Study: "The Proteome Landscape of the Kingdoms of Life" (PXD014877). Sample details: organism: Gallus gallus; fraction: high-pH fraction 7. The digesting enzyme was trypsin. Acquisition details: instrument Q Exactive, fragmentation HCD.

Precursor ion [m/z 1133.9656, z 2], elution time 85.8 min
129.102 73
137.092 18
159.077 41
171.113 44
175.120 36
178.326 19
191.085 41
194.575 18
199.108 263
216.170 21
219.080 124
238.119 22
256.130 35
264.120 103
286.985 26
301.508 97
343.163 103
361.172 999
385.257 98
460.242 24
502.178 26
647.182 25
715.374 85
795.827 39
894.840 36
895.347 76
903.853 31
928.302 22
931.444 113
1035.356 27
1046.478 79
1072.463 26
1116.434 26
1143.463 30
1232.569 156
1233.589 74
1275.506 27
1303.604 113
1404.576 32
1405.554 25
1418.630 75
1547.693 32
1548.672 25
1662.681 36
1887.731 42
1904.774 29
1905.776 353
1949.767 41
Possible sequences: {"SMVGDDDEDAVSDSESNEPLR": "secure, 99%"}
PTMs: none
Formula: C88H139N25O43S
Precursor mass error: -0.6 ppm
Intensity explained: 28%
Backbone bonds with an ion: 12 of 20
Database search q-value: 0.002
Protein's organism: Gallus gallus
Assigned peaks: 175.12: y1+, 191.09: a2+, 219.08: b2+, 385.26: y3+, 715.37: y6+, 931.44: y8+, 1035.36: b10+, 1046.48: y9+, 1116.43: b11-H2O+, 1232.57: y11+, 1303.60: y12+, 1418.63: y13+, 1547.69: y14+, 1662.68: y15+, 1949.77: y18+